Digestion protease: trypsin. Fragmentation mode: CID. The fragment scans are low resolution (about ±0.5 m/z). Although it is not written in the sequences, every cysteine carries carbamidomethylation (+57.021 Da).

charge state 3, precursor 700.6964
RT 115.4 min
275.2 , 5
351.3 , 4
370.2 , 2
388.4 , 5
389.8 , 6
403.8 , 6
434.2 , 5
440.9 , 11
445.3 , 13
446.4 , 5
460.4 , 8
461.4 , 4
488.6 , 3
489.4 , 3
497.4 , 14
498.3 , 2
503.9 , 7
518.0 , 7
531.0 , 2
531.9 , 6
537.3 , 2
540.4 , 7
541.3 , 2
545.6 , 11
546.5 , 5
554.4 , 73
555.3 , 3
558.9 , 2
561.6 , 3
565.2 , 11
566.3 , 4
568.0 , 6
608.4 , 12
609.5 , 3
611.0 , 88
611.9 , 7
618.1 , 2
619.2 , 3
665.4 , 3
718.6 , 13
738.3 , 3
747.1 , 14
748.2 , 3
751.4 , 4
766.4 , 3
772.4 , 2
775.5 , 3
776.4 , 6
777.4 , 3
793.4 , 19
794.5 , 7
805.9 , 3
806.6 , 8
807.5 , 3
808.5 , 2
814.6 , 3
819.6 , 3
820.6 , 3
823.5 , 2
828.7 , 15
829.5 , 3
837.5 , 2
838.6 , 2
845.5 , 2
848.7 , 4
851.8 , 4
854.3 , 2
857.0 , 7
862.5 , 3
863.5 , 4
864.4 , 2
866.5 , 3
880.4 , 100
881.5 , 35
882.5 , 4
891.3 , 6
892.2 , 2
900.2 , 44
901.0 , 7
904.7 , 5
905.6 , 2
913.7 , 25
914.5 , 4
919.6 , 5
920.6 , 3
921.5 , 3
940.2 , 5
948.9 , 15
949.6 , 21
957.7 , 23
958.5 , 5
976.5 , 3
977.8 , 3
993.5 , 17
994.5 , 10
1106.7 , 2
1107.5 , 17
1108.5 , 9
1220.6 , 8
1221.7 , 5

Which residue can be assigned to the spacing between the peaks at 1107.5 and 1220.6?
Gap: 113.1 | Match: leucine or isoleucine (L/I) | Residue mass: 113.1

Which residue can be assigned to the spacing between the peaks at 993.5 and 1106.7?
Peak-to-peak difference 113.2; matches leucine or isoleucine (L/I), residue mass 113.1.

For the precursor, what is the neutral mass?
Using (m/z − 1.00728) × 3, the mass is 2099.067 Da.

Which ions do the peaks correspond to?
y3 at 275.2, y5 at 445.3, y6 at 608.4, y7 at 665.4, y8 at 793.4, y9 at 880.4, y9++ at 440.9, y10 at 993.5, y10++ at 497.4, y11 at 1106.7, y17++ at 900.2, y18++ at 957.7, b7 at 751.4, b10 at 1107.5, b11 at 1220.6, b11++ at 611.0, b13++ at 718.6, b14++ at 747.1, b15++ at 828.7, b17++ at 913.7, y4-H2O at 370.2, y8-NH3 at 776.4, y9-NH3 at 863.5, y5 iso1 at 446.4, y6 iso1 at 609.5, y8-NH3 iso1 at 777.4, y8 iso1 at 794.5, y9-NH3 iso1 at 864.4, y9 iso1 at 881.5, b10 iso1 at 1108.5, b11 iso1 at 1221.7

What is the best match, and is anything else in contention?
GEDPPRVDQLISQGYGLAGK - 0.99

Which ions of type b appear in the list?
b7, b10, b11, b13, b14, b15 and b17.

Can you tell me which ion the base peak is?
m/z 880.4 = y9; the last 9 residues (SQGYGLAGK), charge 1+.

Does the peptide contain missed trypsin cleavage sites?
The sequence shows 1: after R6.

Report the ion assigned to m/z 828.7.
The signal at m/z 828.7 is annotated b15++: the first 15 residues (GEDPPRVDQLISQGY), charge 2+.